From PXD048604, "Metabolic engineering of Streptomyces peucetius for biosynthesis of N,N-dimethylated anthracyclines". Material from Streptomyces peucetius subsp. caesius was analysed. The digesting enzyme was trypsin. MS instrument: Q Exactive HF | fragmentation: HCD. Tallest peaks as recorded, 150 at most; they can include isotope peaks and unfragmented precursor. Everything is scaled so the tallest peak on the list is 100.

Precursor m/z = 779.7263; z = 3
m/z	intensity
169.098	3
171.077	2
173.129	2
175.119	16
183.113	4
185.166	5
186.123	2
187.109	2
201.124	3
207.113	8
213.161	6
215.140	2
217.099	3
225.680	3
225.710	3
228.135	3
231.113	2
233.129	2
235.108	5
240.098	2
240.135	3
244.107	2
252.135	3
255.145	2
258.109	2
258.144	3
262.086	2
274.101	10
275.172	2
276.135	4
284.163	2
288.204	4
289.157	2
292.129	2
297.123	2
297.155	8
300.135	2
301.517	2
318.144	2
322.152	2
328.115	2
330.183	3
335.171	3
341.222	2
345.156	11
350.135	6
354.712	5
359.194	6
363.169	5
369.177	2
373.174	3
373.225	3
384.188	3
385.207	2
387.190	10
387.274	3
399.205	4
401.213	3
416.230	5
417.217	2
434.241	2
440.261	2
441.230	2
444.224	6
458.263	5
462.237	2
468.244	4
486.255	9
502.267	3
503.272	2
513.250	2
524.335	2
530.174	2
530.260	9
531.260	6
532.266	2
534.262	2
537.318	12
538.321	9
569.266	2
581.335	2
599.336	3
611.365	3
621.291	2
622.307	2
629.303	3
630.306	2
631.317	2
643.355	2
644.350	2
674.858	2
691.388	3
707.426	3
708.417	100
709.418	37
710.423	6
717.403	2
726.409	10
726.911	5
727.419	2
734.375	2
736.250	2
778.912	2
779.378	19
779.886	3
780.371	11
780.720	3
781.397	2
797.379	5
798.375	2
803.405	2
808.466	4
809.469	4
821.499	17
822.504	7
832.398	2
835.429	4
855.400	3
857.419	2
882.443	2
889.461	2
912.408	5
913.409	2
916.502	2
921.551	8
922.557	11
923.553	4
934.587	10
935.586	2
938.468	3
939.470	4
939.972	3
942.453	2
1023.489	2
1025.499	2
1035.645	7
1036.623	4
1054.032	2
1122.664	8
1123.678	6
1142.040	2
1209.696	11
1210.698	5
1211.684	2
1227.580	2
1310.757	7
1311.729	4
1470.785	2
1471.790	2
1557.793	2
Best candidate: AGFSVSSGSSC[Carbamidomethyl]TSSTLIPSHVLR, high
Modifications: carbamidomethylation on C11
Monoisotopic mass: 2336.1431 Da
Matched intensity: 47%
Backbone bonds with an ion: 17 of 22
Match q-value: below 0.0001
Protein's organism: Streptomyces peucetius
Observed mass: 2336.157 Da
Order not shown by the fragments: A1-F3, S6-S9
Matched peaks: 175.119: y1, 288.204: y2, 387.274: y3, 524.335: y4, 611.365: y5, 708.417: y6, 354.712: y6++, 821.499: y7, 934.587: y8, 1035.645: y9, 1122.664: y10, 1209.696: y11, 1310.757: y12, 1470.785: y13, 1557.793: y14, 938.468: y18++, 276.135: b3, 363.169: b4, 462.237: b5, 1025.499: b21++, 691.388: y6-NH3, 345.156: b4-H2O, 444.224: b5-H2O, 335.171: a4, 434.241: a5, 169.098: internal SV-H2O, 185.166: internal VL-CO, 187.109: internal SV, 207.113: internal FS-CO, 213.161: internal VL, 215.140: internal TL, 217.099: internal FS-H2O, 235.108: internal FS, 262.086: internal C[Carbamidomethyl]T, 292.129: internal GFS, 322.152: internal PSH, 709.418: y6 isotope, 710.423: y6 2nd isotope, 822.504: y7 isotope, 935.586: y8 isotope, 1210.698: y11 isotope, 1471.790: y13 isotope